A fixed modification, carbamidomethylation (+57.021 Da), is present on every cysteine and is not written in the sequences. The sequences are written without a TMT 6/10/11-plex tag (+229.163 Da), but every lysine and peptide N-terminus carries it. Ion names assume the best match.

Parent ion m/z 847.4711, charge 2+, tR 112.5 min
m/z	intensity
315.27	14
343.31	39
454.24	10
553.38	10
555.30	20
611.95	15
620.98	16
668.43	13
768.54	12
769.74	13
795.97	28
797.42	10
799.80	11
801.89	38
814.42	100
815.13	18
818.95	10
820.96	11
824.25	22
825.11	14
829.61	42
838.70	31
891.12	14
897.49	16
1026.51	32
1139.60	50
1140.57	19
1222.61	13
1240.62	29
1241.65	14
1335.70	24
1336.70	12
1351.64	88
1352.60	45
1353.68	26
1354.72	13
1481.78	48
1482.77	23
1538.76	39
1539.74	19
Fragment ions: 315.27 = a1, 343.31 = b1, 454.24 = y4, 553.38 = b3, 555.30 = y5, 668.43 = y6, 768.54 = b5, 797.42 = y7, 838.70 = prec-H2O++, 897.49 = b6, 1026.51 = b7, 1139.60 = b8, 1140.57 = b8 isotope, 1222.61 = b9-H2O, 1240.62 = b9, 1241.65 = b9 isotope, 1335.70 = b10-H2O, 1351.64 = y12, 1352.60 = y12 isotope, 1481.78 = b11, 1482.77 = b11 isotope, 1538.76 = b12, 1539.74 = b12 isotope
Best match: IPLSQEEITLQGH, 0.99
PTMs: only the fixed ones; Monoisotopic mass: 1692.9249 Da; Error: +1.6 ppm; Share of listed intensity explained: 60%; Protein: Methylcrotonoyl-CoA carboxylase subunit alpha, mitochondrial (MCCC1, Q96RQ3); Species: Homo sapiens; Peptide ends: one end was not made by the enzyme; Order not fixed by the main ion series: P2-L3, S4-Q5, L10-Q11

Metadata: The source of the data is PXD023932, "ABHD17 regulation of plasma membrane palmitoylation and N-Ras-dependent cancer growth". The sample was prepared from Homo sapiens. Experimental condition: strain: OCI-AML3; material: cells. Peptides were produced with trypsin as the protease. The experiment used CID for fragmentation. Low-resolution MS/MS; allow 0.5 m/z on fragment masses.